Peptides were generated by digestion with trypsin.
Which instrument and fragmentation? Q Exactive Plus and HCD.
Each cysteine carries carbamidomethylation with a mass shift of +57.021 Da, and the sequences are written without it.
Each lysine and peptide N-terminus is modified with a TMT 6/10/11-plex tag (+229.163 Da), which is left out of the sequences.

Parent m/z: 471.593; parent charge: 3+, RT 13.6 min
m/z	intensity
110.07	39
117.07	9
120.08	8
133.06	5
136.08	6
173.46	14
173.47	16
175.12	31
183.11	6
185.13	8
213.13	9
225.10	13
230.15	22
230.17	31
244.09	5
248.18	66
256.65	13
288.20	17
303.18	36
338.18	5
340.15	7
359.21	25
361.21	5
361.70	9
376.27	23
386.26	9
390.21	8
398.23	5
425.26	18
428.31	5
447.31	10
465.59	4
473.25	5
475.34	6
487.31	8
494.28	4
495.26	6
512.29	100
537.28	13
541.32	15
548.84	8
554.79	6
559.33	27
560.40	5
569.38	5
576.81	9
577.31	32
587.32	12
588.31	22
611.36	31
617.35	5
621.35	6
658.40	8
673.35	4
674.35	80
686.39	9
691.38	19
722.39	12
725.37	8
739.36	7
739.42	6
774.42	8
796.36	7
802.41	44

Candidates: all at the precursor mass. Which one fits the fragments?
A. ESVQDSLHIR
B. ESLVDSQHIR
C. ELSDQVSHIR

It is C, ELSDQVSHIR.

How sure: very strong, 99%
Assignments:
110.07 → Imm-H
175.12 → y1
213.13 → y3^2+
225.10 → SH internal
230.17 → intact tag
244.09 → DQ internal
256.65 → y4^2+
288.20 → y2
338.18 → SHI internal
359.21 → b1
361.21 → y6-H2O^2+
361.70 → y6-NH3^2+
425.26 → y3
465.59 → precursor-H2O^3+
494.28 → y4-H2O
495.26 → y4-NH3
512.29 → y4
541.32 → b3-H2O
559.33 → b3
611.36 → y5
674.35 → b4
722.39 → y6-NH3
739.42 → y6
774.42 → a5
802.41 → b5